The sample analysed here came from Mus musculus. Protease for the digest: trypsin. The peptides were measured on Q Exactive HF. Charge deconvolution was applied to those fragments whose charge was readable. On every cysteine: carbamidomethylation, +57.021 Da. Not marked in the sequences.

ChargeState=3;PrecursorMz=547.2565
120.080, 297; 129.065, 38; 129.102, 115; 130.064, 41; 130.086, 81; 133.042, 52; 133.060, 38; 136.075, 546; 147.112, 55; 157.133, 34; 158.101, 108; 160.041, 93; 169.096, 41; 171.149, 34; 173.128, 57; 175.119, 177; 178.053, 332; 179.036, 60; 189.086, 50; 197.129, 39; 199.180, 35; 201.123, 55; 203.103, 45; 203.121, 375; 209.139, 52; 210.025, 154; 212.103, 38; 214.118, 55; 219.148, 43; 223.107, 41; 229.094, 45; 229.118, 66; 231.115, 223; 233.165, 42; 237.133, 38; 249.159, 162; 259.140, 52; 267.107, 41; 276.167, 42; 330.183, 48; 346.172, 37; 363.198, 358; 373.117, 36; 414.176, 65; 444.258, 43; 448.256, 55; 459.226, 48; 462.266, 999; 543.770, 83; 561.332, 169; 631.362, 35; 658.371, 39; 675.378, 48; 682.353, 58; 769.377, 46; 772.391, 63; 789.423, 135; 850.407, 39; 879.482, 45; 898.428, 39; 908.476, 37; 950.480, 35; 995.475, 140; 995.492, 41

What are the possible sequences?
MVVECTMNNVVSTR
Assignment confidence: 99%
Other candidates: none close

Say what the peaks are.
imm C(cam) = 133.042, y1 = 175.119, int. ST = 189.086, int. VE-CO = 201.123, a2 = 203.121, int. NV = 214.118, int. NN = 229.094, int. VE = 229.118, b2 = 231.115, y2-NH3 = 259.140, y2 = 276.167, b3 = 330.183, y3-NH3 = 346.172, y3 = 363.198, y4-H2O = 444.258, b4 = 459.226, y4 = 462.266, y5 = 561.332, y6 = 675.378, y7-NH3 = 772.391, y7 = 789.423

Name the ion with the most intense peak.
At m/z 462.266: y4, corresponding to the last 4 residues (VSTR), charge 1+.

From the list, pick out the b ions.
b2, b3 and b4.

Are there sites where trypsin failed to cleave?
Missed sites: 0.

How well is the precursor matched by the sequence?
Compared with the calculated m/z (547.2582), the error amounts to -3.1 ppm.